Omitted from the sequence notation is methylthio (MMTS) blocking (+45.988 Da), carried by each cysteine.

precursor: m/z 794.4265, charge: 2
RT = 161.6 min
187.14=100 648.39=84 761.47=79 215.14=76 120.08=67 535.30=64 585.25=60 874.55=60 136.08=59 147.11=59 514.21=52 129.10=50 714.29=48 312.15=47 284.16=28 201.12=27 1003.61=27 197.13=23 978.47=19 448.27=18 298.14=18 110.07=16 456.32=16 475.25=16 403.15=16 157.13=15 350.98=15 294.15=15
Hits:
  [Gln->pyro-Glu]-QSISDAELLLSSTIK (confident)
Modified residues: cyclisation to pyroglutamate on the N-terminus; Elemental formula: C69H118N16O26; Calculated mass: 1586.8403 Da; Precursor error: -1.2 ppm; Cleavages seen: 9 of 14; Protein match: Midasin (MDN1, Q12019); Location: 2802-2816; Species: Saccharomyces cerevisiae; Residues whose order the peaks leave open: Q1-I3, S4-D5, S12-I14
Identified fragments:
mz,ion
187.14,internal TI-CO
648.39,y6+
761.47,y7+
215.14,internal TI
535.30,y5+
585.25,b6+
874.55,y8+
147.11,y1+
514.21,b5+
129.10,y1-H2O+
714.29,b7+
312.15,b3+
284.16,a3+
201.12,internal SI
1003.61,y9+
197.13,internal TI-H2O
448.27,y4+
403.15,internal SDAE
294.15,b3-H2O+

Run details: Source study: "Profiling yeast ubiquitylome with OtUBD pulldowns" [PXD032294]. The specimen is from Saccharomyces cerevisiae. Sample details: material: whole cell lysate, affinity pulldown eluate; medium: YPD; time: mid-exponential phase. Digestion was done with trypsin. Data were collected on Q Exactive.